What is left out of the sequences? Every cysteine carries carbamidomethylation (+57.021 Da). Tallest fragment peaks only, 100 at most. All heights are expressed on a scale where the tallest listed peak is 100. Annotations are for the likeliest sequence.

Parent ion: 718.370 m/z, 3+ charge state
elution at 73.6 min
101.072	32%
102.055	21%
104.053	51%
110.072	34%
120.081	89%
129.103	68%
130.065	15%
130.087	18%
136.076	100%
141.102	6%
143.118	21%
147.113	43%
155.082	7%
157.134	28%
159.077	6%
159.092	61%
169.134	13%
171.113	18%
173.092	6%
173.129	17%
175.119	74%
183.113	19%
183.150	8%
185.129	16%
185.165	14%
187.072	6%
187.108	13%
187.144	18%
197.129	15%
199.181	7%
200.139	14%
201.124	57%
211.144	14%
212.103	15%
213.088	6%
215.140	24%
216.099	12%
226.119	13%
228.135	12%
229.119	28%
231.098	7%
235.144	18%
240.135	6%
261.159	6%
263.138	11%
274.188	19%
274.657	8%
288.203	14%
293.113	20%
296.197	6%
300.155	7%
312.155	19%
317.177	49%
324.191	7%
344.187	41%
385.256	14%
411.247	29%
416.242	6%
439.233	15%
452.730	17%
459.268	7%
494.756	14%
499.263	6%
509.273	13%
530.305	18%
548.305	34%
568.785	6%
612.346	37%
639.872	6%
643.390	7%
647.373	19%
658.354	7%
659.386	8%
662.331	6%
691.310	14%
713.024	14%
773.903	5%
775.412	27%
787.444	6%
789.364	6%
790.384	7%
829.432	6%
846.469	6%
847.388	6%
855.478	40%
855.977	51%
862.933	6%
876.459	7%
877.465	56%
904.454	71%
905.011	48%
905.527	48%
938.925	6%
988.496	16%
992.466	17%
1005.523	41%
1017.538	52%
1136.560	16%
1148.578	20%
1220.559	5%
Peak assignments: 101.072 -> immonium Q; 102.055 -> immonium E; 104.053 -> immonium M; 110.072 -> immonium H; 136.076 -> immonium Y; 175.119 -> y1; 274.188 -> y2; 274.657 -> y4 2+; 324.191 -> y5 2+; 411.247 -> y3; 439.233 -> y7 2+; 452.730 -> b7 2+; 494.756 -> y8-NH3 2+; 499.263 -> b4; 509.273 -> b8 2+; 548.305 -> y4; 568.785 -> y9 2+; 612.346 -> b5; 647.373 -> y5; 775.412 -> b6; 862.933 -> b14-H2O 2+; 876.459 -> a7; 877.465 -> y7; 904.454 -> b7; 988.496 -> y8-NH3; 1005.523 -> y8; 1017.538 -> b8; 1136.560 -> y9; 1148.578 -> b9
Top candidate: RQDVLYELMQTEVHHVR
Match probability: 99%
Alternative assignments: none
Formula: C93H149N29O28S; Calculated mass: 2152.0848 Da; Matched intensity: 40%; Protein: Rho guanine nucleotide exchange factor 18 (ARHGEF18, Q6ZSZ5); Location: 448-464; Precursor neutral mass: 2152.088 Da; Stretches of unproven order: R1-V4, T11-E12

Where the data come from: The specimen is from Homo sapiens. Sample details: material: kidney tissue; method: LC-MS/MS, Q Exactive HF. Enzymatic digestion was performed using trypsin. Fragment ions were generated by HCD.